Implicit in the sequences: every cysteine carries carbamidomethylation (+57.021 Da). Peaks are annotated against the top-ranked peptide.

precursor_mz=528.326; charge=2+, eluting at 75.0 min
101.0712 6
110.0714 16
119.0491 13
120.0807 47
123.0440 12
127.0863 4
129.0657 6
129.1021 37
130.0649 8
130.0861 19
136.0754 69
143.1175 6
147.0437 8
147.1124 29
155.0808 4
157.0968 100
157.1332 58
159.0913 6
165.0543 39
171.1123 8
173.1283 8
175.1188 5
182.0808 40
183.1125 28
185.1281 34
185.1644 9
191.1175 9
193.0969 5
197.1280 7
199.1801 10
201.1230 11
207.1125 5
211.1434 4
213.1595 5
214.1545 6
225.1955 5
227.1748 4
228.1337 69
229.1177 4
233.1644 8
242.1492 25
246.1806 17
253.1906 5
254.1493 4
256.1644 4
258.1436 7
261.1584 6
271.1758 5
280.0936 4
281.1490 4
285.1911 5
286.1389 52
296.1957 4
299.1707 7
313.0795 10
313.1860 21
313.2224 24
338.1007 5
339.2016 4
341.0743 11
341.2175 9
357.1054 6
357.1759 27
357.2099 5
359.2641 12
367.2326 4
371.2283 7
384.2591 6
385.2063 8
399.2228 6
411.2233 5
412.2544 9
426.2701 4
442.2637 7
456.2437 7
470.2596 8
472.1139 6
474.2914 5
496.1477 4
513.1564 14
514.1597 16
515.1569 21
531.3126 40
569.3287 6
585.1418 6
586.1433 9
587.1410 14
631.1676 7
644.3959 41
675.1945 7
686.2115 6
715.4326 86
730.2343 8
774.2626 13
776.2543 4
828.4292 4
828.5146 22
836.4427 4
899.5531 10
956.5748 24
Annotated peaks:
y1 147.1124
y2 246.1806
y3 359.2641
y4 474.2914
y5 531.3126
y6 644.3959
y7 715.4326
y8 828.5146
y9 899.5531
y10 956.5748
b2 157.0968
b3 228.1337
b4 341.2175
b5 412.2544
y1-NH3 130.0861
a2 129.1021
a4 313.2224
a5 384.2591
int. GAI 242.1492
int. AIA 256.1644
int. IGD 286.1389
int. GAIA 313.1860
int. AIGD 357.1759
int. GDLV 385.2063
int. IGDL 399.2228
Sequences that fit: {"VGAIAIGDLVK": "99%"}
Modified residues: none
Formula: C48H86N12O14
Theoretical neutral mass: 1054.6386 Da
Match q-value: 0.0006
Source protein: T-complex protein 1 subunit beta (bma-cct-2, A0A0K0IYP3)
Observed mass: 1054.637 Da
Order not fixed by the main ion series: none

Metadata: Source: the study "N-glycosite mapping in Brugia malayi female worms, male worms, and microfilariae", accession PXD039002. Source organism: Brugia malayi. Protease for the digest: trypsin. These are HCD spectra acquired on Q Exactive.